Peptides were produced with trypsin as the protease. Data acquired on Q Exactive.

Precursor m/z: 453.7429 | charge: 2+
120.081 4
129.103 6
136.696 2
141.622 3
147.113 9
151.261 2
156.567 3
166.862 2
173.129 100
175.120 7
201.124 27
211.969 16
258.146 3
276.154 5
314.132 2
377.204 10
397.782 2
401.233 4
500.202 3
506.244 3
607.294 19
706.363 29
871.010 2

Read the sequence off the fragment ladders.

The neutral mass of the precursor (m/z 453.7429, 2+) is 905.471 Da.

Series: y; read from: C-terminus; start: water plus a proton (19.018):
y1 147.113: +128.095 = K
y2 276.154: +129.041 = E
y3 377.204: +101.050 = T
y4 506.244: +129.040 = E
y5 607.294: +101.050 = T
y6 706.363: +99.069 = V
The last y ion falls 200.12 short of MH+, which corresponds to maybe L/I + S, or T + V; order not shown

That gives [gap 200.12]VTETEK; these steps do not settle the rest.

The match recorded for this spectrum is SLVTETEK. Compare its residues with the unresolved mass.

- SL: calculated 200.116, observed 200.12
The whole peptide comes to 905.471 Da, against 905.471 measured.

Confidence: 0.99
Annotation:
y1 147.113
y2 276.154
y3 377.204
y4 506.244
y5 607.294
y6 706.363
b2 201.124
y1-H2O 129.103
y2-H2O 258.146
a2 173.129